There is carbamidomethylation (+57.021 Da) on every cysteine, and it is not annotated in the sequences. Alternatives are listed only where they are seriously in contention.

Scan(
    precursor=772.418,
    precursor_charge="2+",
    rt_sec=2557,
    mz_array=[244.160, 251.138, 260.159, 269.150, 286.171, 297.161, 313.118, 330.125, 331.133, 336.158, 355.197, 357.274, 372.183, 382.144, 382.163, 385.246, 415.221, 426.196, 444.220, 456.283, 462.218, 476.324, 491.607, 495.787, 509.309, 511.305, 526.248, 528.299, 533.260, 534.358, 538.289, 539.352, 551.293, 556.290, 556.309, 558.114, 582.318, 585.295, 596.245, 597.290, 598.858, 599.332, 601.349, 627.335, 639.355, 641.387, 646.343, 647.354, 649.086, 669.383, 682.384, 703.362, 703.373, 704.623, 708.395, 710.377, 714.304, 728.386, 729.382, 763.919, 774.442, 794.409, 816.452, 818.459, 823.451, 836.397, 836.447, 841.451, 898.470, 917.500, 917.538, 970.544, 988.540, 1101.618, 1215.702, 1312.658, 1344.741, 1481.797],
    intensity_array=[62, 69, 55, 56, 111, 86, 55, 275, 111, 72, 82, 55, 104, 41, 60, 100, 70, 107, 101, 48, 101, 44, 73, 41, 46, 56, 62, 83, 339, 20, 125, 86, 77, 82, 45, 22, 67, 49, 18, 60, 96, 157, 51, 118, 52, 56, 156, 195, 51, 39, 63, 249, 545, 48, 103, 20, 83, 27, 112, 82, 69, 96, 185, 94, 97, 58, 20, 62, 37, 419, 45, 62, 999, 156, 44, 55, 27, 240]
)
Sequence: AEELLATLGLASEAR (confidence 99%)
PTMs: none | Cleavages seen: 9 of 14 | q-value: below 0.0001 | Protein match: ABC transporter ATP-binding protein (CCNA_00881, A0A0H3C816) | Residues: 119-133 | Species: Caulobacter vibrioides | Order not shown by the fragments: A1-E3, S12-R15
Fragment annotation: 330.125 (b3+); 444.220 (y4-H2O+); 462.218 (y4+); 528.299 (a5+); 533.260 (y5+); 538.289 (b5-H2O+); 556.290 (b5+); 598.858 (y12-H2O++); 599.332 (y12-NH3++); 627.335 (b6+); 646.343 (y6+); 703.373 (y7+); 710.377 (b7-H2O+); 728.386 (b7+); 763.919 (parent-NH3++); 816.452 (y8+); 823.451 (b8-H2O+); 841.451 (b8+); 898.470 (b9+); 917.500 (y9+); 970.544 (y10-H2O+); 988.540 (y10+); 1101.618 (y11+)

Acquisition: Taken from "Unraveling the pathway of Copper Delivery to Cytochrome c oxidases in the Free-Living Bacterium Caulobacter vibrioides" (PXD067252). Sample organism: Caulobacter vibrioides NA1000. The sample: strain: NA1000; material: whole cells. The digesting enzyme was trypsin. MS used: timsTOF Pro.